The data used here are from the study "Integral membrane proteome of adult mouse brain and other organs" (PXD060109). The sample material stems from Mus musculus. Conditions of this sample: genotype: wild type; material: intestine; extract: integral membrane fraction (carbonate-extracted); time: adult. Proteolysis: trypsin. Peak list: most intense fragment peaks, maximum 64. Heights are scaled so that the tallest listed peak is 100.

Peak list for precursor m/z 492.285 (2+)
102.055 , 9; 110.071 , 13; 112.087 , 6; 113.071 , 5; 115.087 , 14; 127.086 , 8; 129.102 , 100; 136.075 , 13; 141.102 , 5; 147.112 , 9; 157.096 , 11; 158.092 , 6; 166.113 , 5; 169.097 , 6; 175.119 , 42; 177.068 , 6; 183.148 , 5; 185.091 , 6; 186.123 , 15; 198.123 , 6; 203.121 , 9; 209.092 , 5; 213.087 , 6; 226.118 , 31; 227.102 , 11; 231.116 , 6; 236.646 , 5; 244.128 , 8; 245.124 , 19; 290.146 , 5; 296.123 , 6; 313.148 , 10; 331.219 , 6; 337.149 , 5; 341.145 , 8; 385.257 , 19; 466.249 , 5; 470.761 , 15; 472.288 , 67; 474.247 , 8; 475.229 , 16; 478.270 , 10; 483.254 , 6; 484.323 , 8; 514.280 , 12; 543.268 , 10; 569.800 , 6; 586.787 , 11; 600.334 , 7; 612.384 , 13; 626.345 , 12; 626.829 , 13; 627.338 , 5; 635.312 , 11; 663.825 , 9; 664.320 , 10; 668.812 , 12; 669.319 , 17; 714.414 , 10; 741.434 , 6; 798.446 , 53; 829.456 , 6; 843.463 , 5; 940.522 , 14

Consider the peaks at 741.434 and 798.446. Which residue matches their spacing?
The gap equals 57.012 and corresponds to glycine (G), which has a residue mass of 57.021.

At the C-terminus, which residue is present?
R = arginine.

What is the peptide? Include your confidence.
{"GKGEQVPIR": 0.99}

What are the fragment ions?
798.45 (y7), 175.12 (y1), 226.12 (b3-NH3), 385.26 (y3), 186.12 (b2), 612.38 (y5), 102.06 (imm E), 484.32 (y4), 158.09 (y1-NH3), 112.09 (imm R-NH3), 169.10 (b2-NH3), 741.43 (y6)

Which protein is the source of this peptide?
Solute carrier family 52, riboflavin transporter, member 2 (Slc52a2, Q9D8F3), residues 74 to 82.

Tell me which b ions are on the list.
b2.

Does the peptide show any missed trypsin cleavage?
Yes: after K2 (1 in all).

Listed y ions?
y1, y3, y4, y5, y6 and y7.